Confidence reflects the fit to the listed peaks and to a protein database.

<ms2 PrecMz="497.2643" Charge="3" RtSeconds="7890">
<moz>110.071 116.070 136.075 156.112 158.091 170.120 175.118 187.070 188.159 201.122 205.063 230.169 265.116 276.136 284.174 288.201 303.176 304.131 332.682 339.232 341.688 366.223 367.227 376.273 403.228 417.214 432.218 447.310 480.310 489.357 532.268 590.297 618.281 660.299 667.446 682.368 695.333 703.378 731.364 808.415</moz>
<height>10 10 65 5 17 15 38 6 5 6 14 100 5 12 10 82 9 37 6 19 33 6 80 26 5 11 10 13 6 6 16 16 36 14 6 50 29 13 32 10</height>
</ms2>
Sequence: [TMT6plex]-HISDLYEDLR
Probability: 0.99
Formula: C63[13C]4H105N16[15N]O21
Precursor error: -4.3 ppm
Matched intensity: 65%
Bond coverage: 9 of 9
Assignments:
* 230.169 = whole tag
* 288.201 = y2
* 367.227 = b1
* 136.075 = immonium Y
* 682.368 = b4
* 175.118 = y1
* 341.688 = b4++
* 695.333 = y5
* 339.232 = a1
* 158.091 = y1-NH3
* 532.268 = y4
* 110.071 = immonium H
* 808.415 = y6
* 284.174 = b3++
* 201.122 = internal-IS
* 332.682 = b4-H2O++
* 480.310 = b2
* 403.228 = y3

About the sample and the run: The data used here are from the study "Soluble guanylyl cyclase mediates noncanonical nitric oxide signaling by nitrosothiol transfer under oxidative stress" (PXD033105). Species in the dataset: Mus musculus and Rattus norvegicus. Digestion enzyme: trypsin. The mass spectrometer used for acquisition was Q Exactive HF.